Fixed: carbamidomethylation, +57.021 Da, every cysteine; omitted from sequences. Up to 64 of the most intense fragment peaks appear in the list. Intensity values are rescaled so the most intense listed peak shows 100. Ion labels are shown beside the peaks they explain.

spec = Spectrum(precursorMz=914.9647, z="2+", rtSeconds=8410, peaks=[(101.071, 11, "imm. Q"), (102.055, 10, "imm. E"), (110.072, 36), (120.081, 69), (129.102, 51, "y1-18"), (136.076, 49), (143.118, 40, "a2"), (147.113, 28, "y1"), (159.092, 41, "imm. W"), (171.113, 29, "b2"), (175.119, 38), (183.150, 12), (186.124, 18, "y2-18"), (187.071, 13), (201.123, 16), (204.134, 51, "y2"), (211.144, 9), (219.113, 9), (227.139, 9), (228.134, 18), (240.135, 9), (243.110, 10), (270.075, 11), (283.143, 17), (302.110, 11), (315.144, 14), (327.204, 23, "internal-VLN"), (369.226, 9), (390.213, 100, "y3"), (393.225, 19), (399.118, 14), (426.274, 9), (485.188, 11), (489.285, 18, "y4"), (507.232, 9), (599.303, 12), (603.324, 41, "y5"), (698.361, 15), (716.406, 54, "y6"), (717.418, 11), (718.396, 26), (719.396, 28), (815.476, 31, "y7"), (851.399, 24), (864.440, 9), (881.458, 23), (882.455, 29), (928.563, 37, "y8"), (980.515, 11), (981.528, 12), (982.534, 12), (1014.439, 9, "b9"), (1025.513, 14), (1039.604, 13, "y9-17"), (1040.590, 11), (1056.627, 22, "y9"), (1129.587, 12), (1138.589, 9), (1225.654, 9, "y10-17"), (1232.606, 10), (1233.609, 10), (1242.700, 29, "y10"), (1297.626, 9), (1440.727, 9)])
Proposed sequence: GLS(+27.99)DGEWQLVLNVWGK
Posterior probability: 0.60
Competing matches: (+27.99)-GLSDGEWQLVLNVWGK (prob. 0.05)
Localization is not certain.
Neutral mass: 1827.915 Da

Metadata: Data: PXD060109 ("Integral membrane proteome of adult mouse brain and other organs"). Derived from Mus musculus. The sample: genotype: wild type; material: heart; extract: integral membrane fraction (carbonate-extracted); time: adult. Proteolysis: trypsin.